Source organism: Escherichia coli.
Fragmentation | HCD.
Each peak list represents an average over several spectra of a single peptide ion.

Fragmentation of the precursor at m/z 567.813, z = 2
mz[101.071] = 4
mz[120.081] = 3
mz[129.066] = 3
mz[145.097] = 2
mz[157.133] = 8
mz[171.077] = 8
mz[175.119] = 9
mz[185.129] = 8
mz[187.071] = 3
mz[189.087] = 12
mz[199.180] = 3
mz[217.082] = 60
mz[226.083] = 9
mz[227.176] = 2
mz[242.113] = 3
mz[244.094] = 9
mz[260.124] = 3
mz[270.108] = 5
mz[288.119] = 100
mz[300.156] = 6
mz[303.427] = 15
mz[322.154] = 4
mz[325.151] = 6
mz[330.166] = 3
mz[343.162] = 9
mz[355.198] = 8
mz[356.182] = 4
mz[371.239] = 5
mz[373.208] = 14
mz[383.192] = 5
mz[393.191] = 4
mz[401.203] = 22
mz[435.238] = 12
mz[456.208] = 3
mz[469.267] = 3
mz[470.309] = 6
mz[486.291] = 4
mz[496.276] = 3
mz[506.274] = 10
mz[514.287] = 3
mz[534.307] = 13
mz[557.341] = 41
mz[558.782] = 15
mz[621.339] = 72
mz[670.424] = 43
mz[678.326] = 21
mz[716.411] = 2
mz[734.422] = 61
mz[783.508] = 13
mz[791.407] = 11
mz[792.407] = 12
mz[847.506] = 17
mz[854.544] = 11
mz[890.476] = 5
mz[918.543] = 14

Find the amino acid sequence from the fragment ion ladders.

Precursor m/z 567.813 at 2+ works out to 1133.611 Da neutral mass.

y-ion ladder, read starting at the C-terminus, from H2O plus a proton (19.018):
y1 175.119: +156.101 = R
y2 322.154: +147.035 = M(+15.99)
y3 435.238: +113.084 = L/I
y4 534.307: +99.069 = V
y5 621.339: +87.032 = S
y6 734.422: +113.083 = L/I
y7 847.506: +113.084 = L/I
y8 918.543: +71.037 = A
Interval from the last y ion to the full peptide (MH+): 216.08 = possibly C + L/I, or D + T, or E + S (order not shown)

b fragments, read from the N-terminus, starting with one proton (1.007):
b2 217.082: +216.075 = possibly C + L/I, or D + T, or E + S (order not shown)
b3 288.119: +71.037 = A
b4 401.203: +113.084 = L/I
b5 514.287: +113.084 = L/I

Sequence with mass gaps: <gap 216.075>ALLSVLM(ox)R. I and L are not distinguished.

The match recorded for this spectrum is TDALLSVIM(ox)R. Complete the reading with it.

The gap of 216.075 is TD, calculated 216.075.
Its calculated mass is 1133.611 Da, and the precursor gives 1133.611.

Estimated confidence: 99%
Peak assignments: y1 175.119 | y2 322.154 | y3 435.238 | y4 534.307 | y5 621.339 | y6 734.422 | y7 847.506 | y8 918.543 | b2 217.082 | b3 288.119 | b4 401.203 | b5 514.287 | y3-CH4SO 371.239 | y4-CH4SO 470.309 | y5-CH4SO 557.341 | y6-CH4SO 670.424 | y6-H2O 716.411 | y7-CH4SO 783.508 | y8-CH4SO 854.544 | b3-H2O 270.108 | b4-H2O 383.192 | b5-H2O 496.276 | a2 189.087 | a3 260.124 | a4 373.208 | a5 486.291 | AL-CO internal 157.133 | AL internal 185.129 | DA internal 187.071 | LL-CO internal 199.180 | LL internal 227.176 | DAL internal 300.156